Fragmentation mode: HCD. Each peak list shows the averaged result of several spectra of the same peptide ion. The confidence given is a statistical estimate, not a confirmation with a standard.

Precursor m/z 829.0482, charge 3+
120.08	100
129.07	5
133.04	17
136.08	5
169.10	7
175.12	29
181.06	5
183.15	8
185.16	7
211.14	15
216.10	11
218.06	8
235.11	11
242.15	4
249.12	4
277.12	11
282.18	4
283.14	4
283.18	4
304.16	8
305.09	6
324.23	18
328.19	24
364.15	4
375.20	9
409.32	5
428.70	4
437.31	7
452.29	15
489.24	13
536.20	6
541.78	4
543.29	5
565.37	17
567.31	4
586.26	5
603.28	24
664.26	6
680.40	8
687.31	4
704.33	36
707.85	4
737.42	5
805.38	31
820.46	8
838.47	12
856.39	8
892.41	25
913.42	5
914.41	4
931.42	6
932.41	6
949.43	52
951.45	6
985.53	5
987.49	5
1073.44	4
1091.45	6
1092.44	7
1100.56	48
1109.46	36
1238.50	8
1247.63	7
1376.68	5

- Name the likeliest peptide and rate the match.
  IPLLQN[Deamidated]GTFDFEC[Carbamidomethyl]GSTTNNAER - 0.99

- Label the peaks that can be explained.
  120.08  imm. F
133.04  imm. C(cam)
175.12  y1
183.15  a2
211.14  b2
216.10  internal TN
218.06  internal C[Carbamidomethyl]G
242.15  internal LQ
249.12  internal TF
277.12  internal FE
304.16  y2
305.09  internal C[Carbamidomethyl]GS
324.23  b3
364.15  internal TFD
375.20  y3
409.32  a4
437.31  b4
452.29  internal PLLQ
489.24  y4
565.37  b5
567.31  internal PLLQN[Deamidated]
586.26  y5-NH3
603.28  y5
680.40  b6
687.31  y6-NH3
704.33  y6
737.42  b7
805.38  y7
820.46  b8-H2O
838.47  b8
892.41  y8
931.42  y9-H2O
932.41  y9-NH3
949.43  y9
985.53  b9
1091.45  y10-H2O
1092.44  y10-NH3
1100.56  b10
1109.46  y10
1238.50  y11
1247.63  b11
1376.68  b12

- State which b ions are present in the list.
  b2, b3, b4, b5, b6, b7, b8, b9, b10, b11 and b12.